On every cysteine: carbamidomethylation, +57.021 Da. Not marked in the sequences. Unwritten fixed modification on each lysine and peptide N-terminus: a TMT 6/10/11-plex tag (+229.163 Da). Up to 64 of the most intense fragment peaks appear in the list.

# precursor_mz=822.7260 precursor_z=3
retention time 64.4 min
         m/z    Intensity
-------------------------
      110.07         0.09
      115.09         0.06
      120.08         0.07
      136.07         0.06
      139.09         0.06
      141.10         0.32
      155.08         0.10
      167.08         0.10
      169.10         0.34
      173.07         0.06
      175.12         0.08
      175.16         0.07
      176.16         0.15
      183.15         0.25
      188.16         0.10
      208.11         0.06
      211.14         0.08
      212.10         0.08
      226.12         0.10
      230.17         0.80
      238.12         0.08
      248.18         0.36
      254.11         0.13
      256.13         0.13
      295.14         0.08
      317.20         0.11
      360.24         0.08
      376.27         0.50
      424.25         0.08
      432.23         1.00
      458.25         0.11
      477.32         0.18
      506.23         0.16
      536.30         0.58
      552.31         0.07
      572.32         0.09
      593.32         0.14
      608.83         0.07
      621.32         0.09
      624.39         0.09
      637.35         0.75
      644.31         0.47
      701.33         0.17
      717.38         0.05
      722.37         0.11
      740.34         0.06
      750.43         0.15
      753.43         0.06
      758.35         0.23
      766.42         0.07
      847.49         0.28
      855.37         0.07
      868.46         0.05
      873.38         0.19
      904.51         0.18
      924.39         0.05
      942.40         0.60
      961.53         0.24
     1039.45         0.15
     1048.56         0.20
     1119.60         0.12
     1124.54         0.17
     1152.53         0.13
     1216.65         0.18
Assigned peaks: 141.10 int PA-28, 155.08 int GP, 169.10 int PA, 183.15 int PL-28, 211.14 int PL, 212.10 int GGP, 230.17 intact tag, 238.12 int PAS-18, 256.13 int PAS, 317.20 b1, 376.27 y1, 424.25 y5(2+), 432.23 b2, 536.30 y2, 608.83 y10(2+), 637.35 y3, 644.31 b4, 701.33 b5, 740.34 b6-18, 750.43 y4, 758.35 b6, 847.49 y5, 855.37 b7-18, 873.38 b7, 904.51 y6, 942.40 b8-98, 961.53 y7, 1039.45 b9-98, 1048.56 y8, 1119.60 y9, 1152.53 b10-98, 1216.65 y10
ID: SDPDGGDS(ph)PLPASGGPLTCK, probability 99%
PTMs: phosphorylation on S8; Chemical formula: C95[13C]8H167N24[15N]2O39PS; Calculated monoisotopic mass: 2465.1551 Da; Error: +0.4 ppm; Matched intensity: 73%; Backbone bonds with an ion: 16 of 19; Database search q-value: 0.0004; From protein: Zinc finger protein 687 (ZNF687, Q8N1G0); Protein positions: 1184-1203; Organism: Homo sapiens; Observed mass: 2465.156 Da; Order taken from the database: P3-D4, S8-L10

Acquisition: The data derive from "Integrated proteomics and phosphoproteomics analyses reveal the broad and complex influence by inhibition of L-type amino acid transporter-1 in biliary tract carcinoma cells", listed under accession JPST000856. Taxonomy: Homo sapiens. Conditions of this sample: strain: KKU-213; material: biliary tract cancer cells; extract: IMAC phosphopeptide enrichment. Digested with trypsin. The instrument in this experiment was Q Exactive.